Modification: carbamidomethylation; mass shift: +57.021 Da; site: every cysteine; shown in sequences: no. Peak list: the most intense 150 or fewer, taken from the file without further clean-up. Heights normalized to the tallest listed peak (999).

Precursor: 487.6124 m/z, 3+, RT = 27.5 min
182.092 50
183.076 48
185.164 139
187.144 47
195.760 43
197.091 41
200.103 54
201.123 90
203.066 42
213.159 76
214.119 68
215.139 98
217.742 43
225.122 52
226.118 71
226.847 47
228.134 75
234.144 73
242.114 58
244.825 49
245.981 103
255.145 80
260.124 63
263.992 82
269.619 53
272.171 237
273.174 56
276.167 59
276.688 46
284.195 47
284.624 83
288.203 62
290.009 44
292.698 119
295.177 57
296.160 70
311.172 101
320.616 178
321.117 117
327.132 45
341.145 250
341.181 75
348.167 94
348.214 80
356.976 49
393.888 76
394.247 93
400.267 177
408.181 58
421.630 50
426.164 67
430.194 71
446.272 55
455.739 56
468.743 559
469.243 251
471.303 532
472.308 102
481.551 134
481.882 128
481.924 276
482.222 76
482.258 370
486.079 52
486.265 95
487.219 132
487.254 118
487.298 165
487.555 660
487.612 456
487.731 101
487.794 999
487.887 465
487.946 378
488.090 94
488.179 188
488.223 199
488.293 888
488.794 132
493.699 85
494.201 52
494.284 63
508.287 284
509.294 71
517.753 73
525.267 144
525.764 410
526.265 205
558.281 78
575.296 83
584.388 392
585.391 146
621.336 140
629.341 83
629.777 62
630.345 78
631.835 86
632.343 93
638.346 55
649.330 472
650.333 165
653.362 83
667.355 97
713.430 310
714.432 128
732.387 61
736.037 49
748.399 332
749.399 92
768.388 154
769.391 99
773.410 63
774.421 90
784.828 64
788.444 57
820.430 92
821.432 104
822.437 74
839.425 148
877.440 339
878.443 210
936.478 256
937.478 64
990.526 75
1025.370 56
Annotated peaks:
- y2 +PR, 272.171
- y3 +K, 400.267
- y4 +A, 471.303
- y5 +L, 584.388
- y5^2, 292.698
- y6 +E, 713.430
- b5, 649.330
- b6 +V, 748.399
- b7 +E, 877.440
- b8 +L, 990.526
- y2-NH3, 255.145
- y6-H2O^2, 348.214
- a5, 621.336
- parent^3, 487.612
- y2 M+1, 273.174
- y4 M+1, 472.308
- y5 M+1, 585.391
- b5 M+1, 650.333
- y6 M+1, 714.432
- b6 M+1, 749.399
- b7 M+1, 878.443
Candidate peptides:
* LRESYVELAKPR 0.99
Mods: none; Calculated mass: 1459.8147 Da; Share of listed intensity explained: 26%; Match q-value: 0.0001; From protein: Ribosomal protein L19 (CTHT_0047080, G0S9T3); Position in protein: 1181-1192; Species: Chaetomium thermophilum; Order not fixed by the main ion series: L1-Y5, P11-R12
Looks chimeric with: QALVNPADKYQSK/3 at m/z 487.93, with b2 200.103, y2 234.144, y4 525.267, y5 653.362, y6 768.388, y7 839.425, y8 936.478

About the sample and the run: The sample analysed here came from Thermochaetoides thermophila. The sample: material: purified mitochondrial complex I. The peptides result from digestion with trypsin. Instrument used: Orbitrap Fusion Lumos. Fragmentation used: HCD.